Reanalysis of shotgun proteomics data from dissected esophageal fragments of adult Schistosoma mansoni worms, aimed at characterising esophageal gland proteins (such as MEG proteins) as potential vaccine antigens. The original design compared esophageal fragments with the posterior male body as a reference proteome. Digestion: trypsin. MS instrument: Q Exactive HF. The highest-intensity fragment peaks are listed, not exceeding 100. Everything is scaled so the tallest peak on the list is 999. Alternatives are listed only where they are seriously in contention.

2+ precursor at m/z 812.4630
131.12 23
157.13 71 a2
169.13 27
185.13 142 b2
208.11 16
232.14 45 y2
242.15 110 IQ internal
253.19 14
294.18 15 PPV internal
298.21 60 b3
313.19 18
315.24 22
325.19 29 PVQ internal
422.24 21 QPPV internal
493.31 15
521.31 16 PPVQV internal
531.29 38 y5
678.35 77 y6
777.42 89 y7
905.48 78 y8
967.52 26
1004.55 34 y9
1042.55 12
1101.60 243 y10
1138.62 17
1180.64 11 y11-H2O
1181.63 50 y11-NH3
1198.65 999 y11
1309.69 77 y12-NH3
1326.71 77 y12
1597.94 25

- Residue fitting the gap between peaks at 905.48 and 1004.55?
  The match is valine (V): gap 99.07, residue mass 99.07.

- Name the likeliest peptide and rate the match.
  ALIQPPVQVFGLEGR
Conf.: secure

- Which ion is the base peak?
  The peak at m/z 1198.65 comes from y11, that is, the last 11 residues (PPVQVFGLEGR), charge 1+.

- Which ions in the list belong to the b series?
  b2 and b3.